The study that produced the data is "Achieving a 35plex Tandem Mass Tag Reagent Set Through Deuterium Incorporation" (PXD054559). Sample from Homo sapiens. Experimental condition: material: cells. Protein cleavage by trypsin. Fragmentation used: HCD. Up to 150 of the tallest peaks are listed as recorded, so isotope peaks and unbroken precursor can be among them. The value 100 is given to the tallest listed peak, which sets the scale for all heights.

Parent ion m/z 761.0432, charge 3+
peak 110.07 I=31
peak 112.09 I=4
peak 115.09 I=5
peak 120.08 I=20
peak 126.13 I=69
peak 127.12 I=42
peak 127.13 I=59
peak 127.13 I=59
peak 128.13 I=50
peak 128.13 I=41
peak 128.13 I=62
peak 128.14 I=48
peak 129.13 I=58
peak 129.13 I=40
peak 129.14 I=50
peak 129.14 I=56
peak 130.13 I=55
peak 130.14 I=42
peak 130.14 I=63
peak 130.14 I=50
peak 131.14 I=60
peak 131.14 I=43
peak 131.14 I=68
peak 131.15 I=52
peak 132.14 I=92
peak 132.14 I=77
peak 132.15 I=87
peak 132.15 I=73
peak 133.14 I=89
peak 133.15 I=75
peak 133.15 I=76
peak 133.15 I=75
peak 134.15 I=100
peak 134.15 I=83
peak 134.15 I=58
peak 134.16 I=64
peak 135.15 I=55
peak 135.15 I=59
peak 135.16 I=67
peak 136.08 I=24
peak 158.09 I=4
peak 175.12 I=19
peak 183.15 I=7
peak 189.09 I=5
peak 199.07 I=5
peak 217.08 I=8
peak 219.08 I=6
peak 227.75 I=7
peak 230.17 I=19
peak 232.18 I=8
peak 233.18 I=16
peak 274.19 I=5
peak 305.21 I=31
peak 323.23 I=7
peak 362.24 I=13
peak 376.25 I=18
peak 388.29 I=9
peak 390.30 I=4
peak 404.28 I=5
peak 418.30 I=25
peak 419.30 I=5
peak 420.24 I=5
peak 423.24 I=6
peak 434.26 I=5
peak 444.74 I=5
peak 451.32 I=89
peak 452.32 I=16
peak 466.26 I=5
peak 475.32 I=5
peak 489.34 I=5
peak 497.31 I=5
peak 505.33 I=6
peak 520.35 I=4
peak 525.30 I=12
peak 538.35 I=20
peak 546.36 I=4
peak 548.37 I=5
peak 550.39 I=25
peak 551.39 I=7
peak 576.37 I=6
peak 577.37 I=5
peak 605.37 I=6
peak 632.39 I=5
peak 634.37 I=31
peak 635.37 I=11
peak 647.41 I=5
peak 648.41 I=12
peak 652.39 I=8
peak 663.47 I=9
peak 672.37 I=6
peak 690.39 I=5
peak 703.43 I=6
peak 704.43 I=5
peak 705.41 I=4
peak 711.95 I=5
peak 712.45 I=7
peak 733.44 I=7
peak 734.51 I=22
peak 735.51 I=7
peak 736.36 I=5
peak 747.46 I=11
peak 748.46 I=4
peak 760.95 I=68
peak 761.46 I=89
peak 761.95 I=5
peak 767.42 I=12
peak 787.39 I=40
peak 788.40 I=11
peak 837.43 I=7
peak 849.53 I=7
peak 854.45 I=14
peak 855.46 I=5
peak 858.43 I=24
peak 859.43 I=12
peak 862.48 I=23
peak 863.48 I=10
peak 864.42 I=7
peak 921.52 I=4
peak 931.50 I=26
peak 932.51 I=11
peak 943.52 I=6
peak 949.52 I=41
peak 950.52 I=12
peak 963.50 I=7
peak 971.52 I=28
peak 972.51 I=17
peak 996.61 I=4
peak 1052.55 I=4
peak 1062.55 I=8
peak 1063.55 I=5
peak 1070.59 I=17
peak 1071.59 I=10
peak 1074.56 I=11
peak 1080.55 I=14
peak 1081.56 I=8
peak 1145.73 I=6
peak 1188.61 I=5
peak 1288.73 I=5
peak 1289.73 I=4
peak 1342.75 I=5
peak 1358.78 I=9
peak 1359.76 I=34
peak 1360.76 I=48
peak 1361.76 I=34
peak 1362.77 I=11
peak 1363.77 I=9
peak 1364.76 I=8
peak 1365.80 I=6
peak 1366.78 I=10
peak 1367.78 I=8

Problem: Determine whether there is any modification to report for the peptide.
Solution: Yes: a TMTpro tag on the N-terminus and a TMTpro tag on K15.

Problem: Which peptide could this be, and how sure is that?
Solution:
#1 (tmtpro)-ISELDSMMSESDNSK(tmtpro), 99%

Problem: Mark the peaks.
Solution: 451.32 = y1 | 538.35 = y2 | 652.39 = y3 | 767.42 = y4 | 854.45 = y5 | 418.30 = b1 | 505.33 = b2 | 634.37 = b3 | 747.46 = b4 | 862.48 = b5 | 949.52 = b6 | 1080.55 = b7 | 520.35 = y2-H2O | 837.43 = y5-NH3 | 931.50 = b6-H2O | 1062.55 = b7-H2O | 390.30 = a1 | 921.52 = a6 | 305.21 = tag ion | 126.13 = reporter | 127.12 = reporter | 127.13 = reporter | 127.13 = reporter | 128.13 = reporter | 128.13 = reporter | 128.13 = reporter | 128.14 = reporter | 129.13 = reporter | 129.13 = reporter | 129.14 = reporter | 129.14 = reporter | 130.13 = reporter | 130.14 = reporter | 130.14 = reporter | 130.14 = reporter | 131.14 = reporter | 131.14 = reporter | 131.14 = reporter | 131.15 = reporter | 132.14 = reporter | 132.14 = reporter | 132.15 = reporter | 132.15 = reporter | 133.14 = reporter | 133.15 = reporter | 133.15 = reporter | 133.15 = reporter | 134.15 = reporter | 134.15 = reporter | 134.15 = reporter | 134.16 = reporter | 135.15 = reporter | 135.15 = reporter | 135.16 = reporter | 419.30 = b1 M+1 | 452.32 = y1 M+1 | 635.37 = b3 M+1 | 748.46 = b4 M+1 | 855.46 = y5 M+1 | 863.48 = b5 M+1 | 932.51 = b6-H2O M+1 | 950.52 = b6 M+1 | 1063.55 = b7-H2O M+1 | 1081.56 = b7 M+1
Probable second peptide in the scan: (tmtpro)-GYFDALVK(tmtpro) [z=2] - 525.30 = b2 | 550.39 = y2 | 663.47 = y3 | 672.37 = b3 | 734.51 = y4 | 787.39 = b4 | 849.53 = y5 | 858.43 = b5 | 971.52 = b6 | 996.61 = y6 | 1070.59 = b7